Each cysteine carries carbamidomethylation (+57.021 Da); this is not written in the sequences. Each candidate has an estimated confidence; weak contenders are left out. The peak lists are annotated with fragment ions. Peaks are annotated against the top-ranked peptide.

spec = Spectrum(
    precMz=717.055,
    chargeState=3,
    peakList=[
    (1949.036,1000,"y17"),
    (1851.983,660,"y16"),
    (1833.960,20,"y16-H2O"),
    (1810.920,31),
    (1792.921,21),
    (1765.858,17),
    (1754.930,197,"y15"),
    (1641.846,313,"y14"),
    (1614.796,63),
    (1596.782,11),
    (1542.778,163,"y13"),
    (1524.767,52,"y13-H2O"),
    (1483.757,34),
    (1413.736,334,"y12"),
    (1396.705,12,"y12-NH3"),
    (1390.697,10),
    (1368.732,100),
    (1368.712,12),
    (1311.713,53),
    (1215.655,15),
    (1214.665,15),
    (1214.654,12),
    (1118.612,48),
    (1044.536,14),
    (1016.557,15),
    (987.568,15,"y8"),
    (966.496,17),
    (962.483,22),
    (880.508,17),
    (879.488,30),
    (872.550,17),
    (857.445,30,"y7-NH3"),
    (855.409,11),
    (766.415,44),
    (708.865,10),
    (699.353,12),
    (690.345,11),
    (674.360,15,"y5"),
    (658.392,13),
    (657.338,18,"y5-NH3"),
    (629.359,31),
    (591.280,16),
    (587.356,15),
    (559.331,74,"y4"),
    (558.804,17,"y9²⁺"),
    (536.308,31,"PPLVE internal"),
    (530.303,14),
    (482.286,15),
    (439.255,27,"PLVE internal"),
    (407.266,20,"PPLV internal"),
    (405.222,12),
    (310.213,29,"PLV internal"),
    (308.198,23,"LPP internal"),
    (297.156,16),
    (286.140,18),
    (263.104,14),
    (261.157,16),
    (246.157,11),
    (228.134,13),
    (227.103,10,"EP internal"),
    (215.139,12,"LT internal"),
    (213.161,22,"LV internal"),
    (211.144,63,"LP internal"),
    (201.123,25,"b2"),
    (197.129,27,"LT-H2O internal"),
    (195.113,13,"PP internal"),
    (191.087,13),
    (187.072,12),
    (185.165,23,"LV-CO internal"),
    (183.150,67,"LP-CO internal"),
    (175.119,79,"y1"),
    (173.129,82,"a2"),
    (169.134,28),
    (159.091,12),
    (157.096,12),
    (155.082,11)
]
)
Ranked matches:
* SLPPLVEPAEELTVDEVRR: secure, 99%
Modifications: none | Elemental formula: C94H157N25O32 | Calculated monoisotopic mass: 2148.1426 Da | Bonds covered: 11 of 18 | Protein match: Adenylyltransferase/sulfurtransferase MoeZ (moeZ, A0ABY3Z0B4) | Position in protein: 36-54 | Observed mass: 2148.143 Da | Termini: one end was not made by the enzyme | Order not shown by the fragments: S1-L2, P8-E10, L12-V14, E16-R18

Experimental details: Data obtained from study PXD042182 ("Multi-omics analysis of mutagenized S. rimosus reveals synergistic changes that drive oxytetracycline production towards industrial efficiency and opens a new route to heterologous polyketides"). This sample is of Streptomyces rimosus subsp. rimosus origin. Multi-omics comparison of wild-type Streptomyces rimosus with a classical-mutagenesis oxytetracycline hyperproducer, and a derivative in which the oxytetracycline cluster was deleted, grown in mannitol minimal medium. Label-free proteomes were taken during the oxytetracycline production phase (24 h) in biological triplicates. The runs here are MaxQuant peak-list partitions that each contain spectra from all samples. Conditions of this sample: material: cells. Peptides were produced with trypsin as the protease. Spectra were acquired on Q Exactive HF. Where isotope peaks gave a fragment's charge, it was converted to its singly charged m/z.